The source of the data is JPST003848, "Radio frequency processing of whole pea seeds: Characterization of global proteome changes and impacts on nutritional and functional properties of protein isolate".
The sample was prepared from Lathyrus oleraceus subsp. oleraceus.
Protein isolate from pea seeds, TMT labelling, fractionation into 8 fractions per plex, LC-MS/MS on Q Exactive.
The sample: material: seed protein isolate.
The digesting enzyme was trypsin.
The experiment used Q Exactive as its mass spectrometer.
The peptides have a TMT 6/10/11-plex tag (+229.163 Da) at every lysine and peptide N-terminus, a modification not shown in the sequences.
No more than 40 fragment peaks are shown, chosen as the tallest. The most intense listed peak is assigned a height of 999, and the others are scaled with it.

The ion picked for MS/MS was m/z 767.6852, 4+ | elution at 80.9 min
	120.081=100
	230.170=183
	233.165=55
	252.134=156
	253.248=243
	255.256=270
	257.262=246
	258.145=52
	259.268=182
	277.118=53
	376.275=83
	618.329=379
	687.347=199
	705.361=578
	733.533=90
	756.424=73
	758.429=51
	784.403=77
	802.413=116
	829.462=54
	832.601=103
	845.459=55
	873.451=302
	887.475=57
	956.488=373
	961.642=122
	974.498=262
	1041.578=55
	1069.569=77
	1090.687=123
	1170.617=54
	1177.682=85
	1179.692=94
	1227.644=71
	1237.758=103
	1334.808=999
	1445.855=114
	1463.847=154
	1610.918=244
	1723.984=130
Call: ATTDSPATLTGVIFEPFEEVKK
Probability: 0.99
Next best: none close
PTMs: only the fixed ones | Formula: C132[13C]12H230N27[15N]3O42 | Calculated mass: 3066.7098 Da | Mass error: +0.6 ppm | Intensity explained: 73% | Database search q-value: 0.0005 | Protein's organism: Pisum sativum | Cleavage: one end was not made by the enzyme
Assigned peaks: 376.28 = y1, 733.53 = y2, 832.60 = y3, 961.64 = y4, 1090.69 = y5, 1237.76 = y6, 1334.81 = y7, 1463.85 = y8, 1610.92 = y9, 618.33 = b4, 705.36 = b5, 802.41 = b6, 873.45 = b7, 974.50 = b8, 687.35 = b5-H2O, 784.40 = b6-H2O, 956.49 = b8-H2O, 1069.57 = b9-H2O, 1170.62 = b10-H2O, 1227.64 = b11-H2O, 845.46 = a7, 258.15 = int(TGV), 277.12 = int(FE), 120.08 = immonium F, 230.17 = tag ion